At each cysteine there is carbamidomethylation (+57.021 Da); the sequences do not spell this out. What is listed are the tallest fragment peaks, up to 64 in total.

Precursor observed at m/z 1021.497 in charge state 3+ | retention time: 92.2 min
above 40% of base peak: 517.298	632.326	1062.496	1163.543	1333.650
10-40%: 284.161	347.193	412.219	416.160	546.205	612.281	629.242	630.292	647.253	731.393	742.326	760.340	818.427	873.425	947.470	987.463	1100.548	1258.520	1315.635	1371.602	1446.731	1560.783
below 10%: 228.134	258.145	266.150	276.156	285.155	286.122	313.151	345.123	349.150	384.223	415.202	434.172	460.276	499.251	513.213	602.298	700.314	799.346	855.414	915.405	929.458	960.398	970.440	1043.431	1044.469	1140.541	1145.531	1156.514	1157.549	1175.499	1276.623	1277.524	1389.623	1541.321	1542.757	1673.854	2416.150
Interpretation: SGAPVSMPGMMETILNLGLTDESVN[+0.9840]GLAEK
Confidence in the match: almost certain
Close rivals: none in contention
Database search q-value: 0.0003
Source protein: Pyruvate, phosphate dikinase (ppdK, A0A0B7GVS2)
Residues: 99-128
Explained peaks:
- y13, 1333.650
- y11, 1163.543
- y5, 517.298
- y6, 632.326
- y10, 1062.496
- y9, 947.470
- y8, 818.427
- b7, 630.292
- internal PGMME, 546.205
- y3, 347.193
- b13-H2O, 1258.520
- y14, 1446.731
- b7-H2O, 612.281
- y15, 1560.783
- y13-H2O, 1315.635
- internal PGMMET, 647.253
- y7, 731.393
- b14-H2O, 1371.602
- b5, 412.219
- internal PVS, 284.161
- internal LN, 228.134
- internal PVS-H2O, 266.150
- y12, 1276.623
- b10, 915.405
- b14, 1389.623
- y11-H2O, 1145.531
- y2-H2O, 258.145
- y2, 276.156
- b12, 1175.499
- b6, 499.251
- y15-H2O, 1542.757
- a7, 602.298
- y9-H2O, 929.458
- y4, 460.276
- y16, 1673.854
- y23-NH3, 2416.150
- internal MPG, 286.122
- b4, 313.151
- internal PVSM, 415.202
- a5, 384.223
- a4, 285.155

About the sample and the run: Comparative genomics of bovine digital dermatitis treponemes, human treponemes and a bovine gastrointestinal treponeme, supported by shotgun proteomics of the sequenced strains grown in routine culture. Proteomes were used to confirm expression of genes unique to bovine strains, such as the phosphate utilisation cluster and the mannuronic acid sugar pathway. Proteolysis was carried out with trypsin. The experiment used Q Exactive as its mass spectrometer.